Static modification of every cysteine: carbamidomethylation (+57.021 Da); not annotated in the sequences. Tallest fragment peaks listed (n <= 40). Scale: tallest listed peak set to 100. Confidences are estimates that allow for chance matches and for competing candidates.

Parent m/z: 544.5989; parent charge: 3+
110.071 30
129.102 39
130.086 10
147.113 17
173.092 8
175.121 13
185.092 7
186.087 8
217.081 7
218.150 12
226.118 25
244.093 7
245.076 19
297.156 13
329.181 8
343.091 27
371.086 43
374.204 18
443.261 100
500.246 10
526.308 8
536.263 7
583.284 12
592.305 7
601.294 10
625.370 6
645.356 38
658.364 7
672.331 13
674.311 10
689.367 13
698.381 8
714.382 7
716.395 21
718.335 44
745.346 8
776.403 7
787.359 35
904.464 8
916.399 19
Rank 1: KQNETADEATTPQAK
P(correct): 99%
Other candidates: none
PTMs: none
Chemical formula: C66H110N20O28
Matched intensity: 61%
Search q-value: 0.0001
Protein: Nucleolar and coiled-body phosphoprotein 1 (Nolc1, E9Q5C9)
Protein's organism: Mus musculus
Measured neutral mass: 1630.775 Da
Stretches of unproven order: K1-E4, P12-Q13
Ion assignments: 129.102 (y(1)-H2O), 130.086 (y(1)-NH3), 147.113 (y(1)), 173.092 (int(TA)), 217.081 (int(DE-CO)), 218.150 (y(2)), 226.118 (int(PQ)), 244.093 (int(NE)), 245.076 (int(DE)), 297.156 (int(PQA)), 329.181 (y(3)-NH3), 443.261 (y(4)), 500.246 (b(4)), 583.284 (b(5)-H2O), 601.294 (b(5)), 645.356 (y(6)), 672.331 (b(6)), 698.381 (y(7)-H2O), 716.395 (y(7)), 787.359 (b(7)), 916.399 (b(8))

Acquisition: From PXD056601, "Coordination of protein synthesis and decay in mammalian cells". Sample: Mus musculus. Peptides were generated by digestion with trypsin. MS instrument: Orbitrap Exploris 480 | fragmentation: HCD.